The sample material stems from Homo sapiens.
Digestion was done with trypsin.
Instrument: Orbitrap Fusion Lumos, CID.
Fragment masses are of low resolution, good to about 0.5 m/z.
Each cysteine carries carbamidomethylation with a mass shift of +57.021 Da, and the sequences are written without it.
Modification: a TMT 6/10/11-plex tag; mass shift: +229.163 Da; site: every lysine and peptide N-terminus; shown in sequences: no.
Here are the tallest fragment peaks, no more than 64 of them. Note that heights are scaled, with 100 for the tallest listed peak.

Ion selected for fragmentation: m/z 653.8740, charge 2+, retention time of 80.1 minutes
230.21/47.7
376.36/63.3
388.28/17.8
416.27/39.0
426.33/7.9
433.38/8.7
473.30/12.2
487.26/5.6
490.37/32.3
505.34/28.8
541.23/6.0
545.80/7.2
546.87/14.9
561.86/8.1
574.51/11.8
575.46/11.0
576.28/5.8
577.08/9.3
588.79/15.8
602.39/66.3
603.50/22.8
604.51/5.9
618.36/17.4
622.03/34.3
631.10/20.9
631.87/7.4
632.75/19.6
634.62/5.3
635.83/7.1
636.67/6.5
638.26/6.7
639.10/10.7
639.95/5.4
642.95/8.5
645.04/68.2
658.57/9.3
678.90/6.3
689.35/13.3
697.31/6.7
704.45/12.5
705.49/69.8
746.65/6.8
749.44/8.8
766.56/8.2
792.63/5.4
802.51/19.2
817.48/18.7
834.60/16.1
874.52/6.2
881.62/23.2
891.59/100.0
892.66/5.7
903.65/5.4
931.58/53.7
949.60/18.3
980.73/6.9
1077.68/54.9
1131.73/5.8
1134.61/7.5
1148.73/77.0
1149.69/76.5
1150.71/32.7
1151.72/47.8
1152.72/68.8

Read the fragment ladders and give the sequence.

The precursor, m/z 653.8740 with charge state 2+, has neutral mass 1305.733 Da.

The y ladder begins at 19.018 (water plus a proton) and is read from the C-terminus:
y1 376.36: +357.34 = K(+229.16)
y2 505.34: +128.98 = E
y3 618.36: +113.02 = L/I
y4 705.49: +87.13 = S
y5 834.60: +129.11 = E
y6 891.59: +56.99 = G
Mass difference, last y ion to MH+: 415.15 = W with the terminal +229.16

Beginning at a proton (1.007), read the b ions from the N-terminus:
b1 416.27: +415.26 = W with the terminal +229.16
b2 473.30: +57.03 = G
b3 602.39: +129.09 = E
b4 689.35: +86.96 = S
b5 802.51: +113.16 = L/I
b6 931.58: +129.07 = E
Remainder from the last b ion to MH+ minus water: 357.15 = K(+229.16)

Calculated mass 1305.733 Da; matched peptide WGESLEK. Caveat: nothing in these steps tells L from I.

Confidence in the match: near certain, 99%
Peak assignments:
* 891.59 = y(6)
* 705.49 = y(4)
* 645.04 = parent-H2O^2
* 602.39 = b(3)
* 376.36 = y(1)
* 931.58 = b(6)
* 416.27 = b(1)
* 505.34 = y(2)
* 603.50 = b(3) isotope
* 802.51 = b(5)
* 817.48 = y(5)-NH3
* 388.28 = a(1)
* 618.36 = y(3)
* 834.60 = y(5)
* 689.35 = b(4)
* 473.30 = b(2)
* 574.51 = a(3)
* 874.52 = y(6)-NH3
* 892.66 = y(6) isotope
* 903.65 = a(6)